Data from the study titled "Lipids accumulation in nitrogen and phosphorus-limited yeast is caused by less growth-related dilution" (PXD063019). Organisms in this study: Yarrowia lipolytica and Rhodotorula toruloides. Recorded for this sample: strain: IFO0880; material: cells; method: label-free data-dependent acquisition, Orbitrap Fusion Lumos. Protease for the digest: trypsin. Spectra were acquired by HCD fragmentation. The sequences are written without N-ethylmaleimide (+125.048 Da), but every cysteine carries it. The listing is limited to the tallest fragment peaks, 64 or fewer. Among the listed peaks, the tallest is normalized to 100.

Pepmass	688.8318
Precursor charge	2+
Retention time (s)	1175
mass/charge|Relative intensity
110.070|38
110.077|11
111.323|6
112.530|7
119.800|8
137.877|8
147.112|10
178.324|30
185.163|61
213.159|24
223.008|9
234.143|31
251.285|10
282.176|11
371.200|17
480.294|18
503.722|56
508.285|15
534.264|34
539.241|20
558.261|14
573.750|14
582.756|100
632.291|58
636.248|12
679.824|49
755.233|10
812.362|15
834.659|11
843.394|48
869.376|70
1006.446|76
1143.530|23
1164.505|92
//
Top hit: IVSAHGYDYHSK
Probability correct: 99%
Runners-up: none
Modified residues: none; Chemical formula: C62H89N17O19; Explained intensity: 87%; Cleavages seen: 10 of 11; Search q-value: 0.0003; Measured neutral mass: 1375.649 Da
Matched peaks:
582.756 → y10 2+
1164.505 → y10
1006.446 → b9
869.376 → y7
185.163 → a2
632.291 → y11 2+
503.722 → y8 2+
679.824 → precursor-H2O 2+
843.394 → b8
110.070 → immonium H
534.264 → y4
234.143 → y2
213.159 → b2
1143.530 → b10
539.241 → y9 2+
480.294 → a5
371.200 → y3
812.362 → y6
508.285 → b5
573.750 → y10-H2O 2+
282.176 → b3-H2O
147.112 → y1